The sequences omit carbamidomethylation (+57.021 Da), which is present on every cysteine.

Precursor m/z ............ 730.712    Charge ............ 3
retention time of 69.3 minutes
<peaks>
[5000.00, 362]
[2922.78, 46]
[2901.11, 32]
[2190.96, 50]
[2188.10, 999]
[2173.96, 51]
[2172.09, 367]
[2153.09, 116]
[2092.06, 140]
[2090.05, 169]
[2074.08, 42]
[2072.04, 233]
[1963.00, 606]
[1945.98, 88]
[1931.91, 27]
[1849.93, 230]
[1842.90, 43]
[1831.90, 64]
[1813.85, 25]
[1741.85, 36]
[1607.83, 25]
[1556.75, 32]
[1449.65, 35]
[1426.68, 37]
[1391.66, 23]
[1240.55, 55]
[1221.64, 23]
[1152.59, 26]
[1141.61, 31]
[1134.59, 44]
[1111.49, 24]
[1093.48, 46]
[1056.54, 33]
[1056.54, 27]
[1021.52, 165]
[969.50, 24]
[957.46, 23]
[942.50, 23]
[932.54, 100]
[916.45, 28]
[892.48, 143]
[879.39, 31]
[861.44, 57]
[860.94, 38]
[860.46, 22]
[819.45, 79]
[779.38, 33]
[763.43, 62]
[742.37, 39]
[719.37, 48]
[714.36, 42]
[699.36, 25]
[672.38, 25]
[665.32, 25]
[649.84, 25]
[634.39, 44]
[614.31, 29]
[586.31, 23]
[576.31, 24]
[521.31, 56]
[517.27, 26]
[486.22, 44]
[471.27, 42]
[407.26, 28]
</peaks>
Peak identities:
* 407.26 = y3
* 521.31 = y4
* 634.39 = y5
* 763.43 = y6
* 892.48 = y7
* 1021.52 = y8
* 1134.59 = y9
* 1221.64 = y10
* 860.94 = y14++
* 1849.93 = y15
* 1963.00 = y16
* 969.50 = b8
* 1056.54 = b9
* 649.84 = b11++
* 714.36 = b12++
* 1556.75 = b13
* 1831.90 = y15-H2O
* 916.45 = y15-H2O++
* 1945.98 = y16-NH3
* 1152.59 = b10-NH3
* 576.31 = b10-H2O++
* 957.46 = b16-NH3++
* 486.22 = internal-LENE
* 861.44 = y14++ iso1
Candidate peptides:
1) VQLENEKQSLEEEINFLK (99%)
Elemental formula: C96H156N24O34
Matched intensity: 35%
Backbone bonds with an ion: 11 of 17
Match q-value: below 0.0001
Order not shown by the fragments: V1-Q2, N5-Q8, F16-K18

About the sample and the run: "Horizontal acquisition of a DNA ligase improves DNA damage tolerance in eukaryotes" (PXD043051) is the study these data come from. Sample from Adineta vaga. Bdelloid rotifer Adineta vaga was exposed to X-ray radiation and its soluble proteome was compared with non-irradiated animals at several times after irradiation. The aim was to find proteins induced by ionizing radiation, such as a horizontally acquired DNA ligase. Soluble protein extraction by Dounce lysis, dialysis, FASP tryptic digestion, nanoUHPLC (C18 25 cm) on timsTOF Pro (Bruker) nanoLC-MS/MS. Sample conditions: material: whole animal soluble protein extract. The protease here was trypsin. Acquisition was done on timsTOF Pro.